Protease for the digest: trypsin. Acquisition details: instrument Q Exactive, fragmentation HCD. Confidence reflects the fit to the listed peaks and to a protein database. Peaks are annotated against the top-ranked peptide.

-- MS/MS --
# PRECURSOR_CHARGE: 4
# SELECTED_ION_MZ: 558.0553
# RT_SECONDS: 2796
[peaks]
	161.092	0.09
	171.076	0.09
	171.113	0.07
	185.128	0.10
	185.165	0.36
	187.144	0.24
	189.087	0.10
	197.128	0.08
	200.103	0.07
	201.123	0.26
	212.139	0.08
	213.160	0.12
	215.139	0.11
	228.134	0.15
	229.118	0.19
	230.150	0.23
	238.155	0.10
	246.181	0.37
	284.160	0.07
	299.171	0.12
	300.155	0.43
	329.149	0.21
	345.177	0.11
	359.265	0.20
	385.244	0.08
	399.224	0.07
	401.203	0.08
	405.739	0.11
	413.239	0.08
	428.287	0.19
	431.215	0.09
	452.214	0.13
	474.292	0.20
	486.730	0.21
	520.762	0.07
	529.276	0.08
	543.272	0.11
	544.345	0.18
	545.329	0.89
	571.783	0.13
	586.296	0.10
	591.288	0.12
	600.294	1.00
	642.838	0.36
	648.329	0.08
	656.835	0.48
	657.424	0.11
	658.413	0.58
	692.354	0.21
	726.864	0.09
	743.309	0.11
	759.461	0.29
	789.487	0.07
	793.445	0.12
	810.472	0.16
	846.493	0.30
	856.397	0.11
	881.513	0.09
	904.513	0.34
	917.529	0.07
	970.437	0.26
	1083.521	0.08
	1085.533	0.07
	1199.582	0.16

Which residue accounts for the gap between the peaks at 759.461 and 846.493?
The gap equals 87.032 and corresponds to serine (S), which has a residue mass of 87.032.

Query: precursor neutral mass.
First m/z − 1.00728, then × 4: 2228.192 Da.

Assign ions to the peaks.
246.181 y2; 359.265 y3; 474.292 y4; 545.329 y5; 658.413 y6; 759.461 y7; 846.493 y8; 917.529 y9; 230.150 b2; 345.177 b3; 486.730 b9 2+; 1085.533 b10; 543.272 b10 2+; 571.783 b11 2+; 1199.582 b12; 600.294 b12 2+; 656.835 b13 2+; 692.354 b14 2+; 212.139 b2-H2O; 591.288 b12-H2O 2+; 648.329 b13-NH3 2+; 726.864 b15-H2O 2+; 161.092 int ST-CO; 171.076 int ST-H2O; 171.113 int LG; 185.128 int LA; 185.165 int IV-CO; 187.144 int TL-CO; 189.087 int ST; 197.128 int TL-H2O; 200.103 int AQ; 201.123 int N[+0.9840]I-CO; 213.160 int IV; 215.139 int TL; 228.134 int LGG; 229.118 int N[+0.9840]I; 299.171 int QLG; 300.155 int LAN[+0.9840]; 399.224 int AN[+0.9840]IV; 401.203 int TLAN[+0.9840]; 413.239 int LAN[+0.9840]I

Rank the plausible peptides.
TKDSFGHAQLGGLASTLAN[+0.9840]IVK
Assignment confidence: 0.99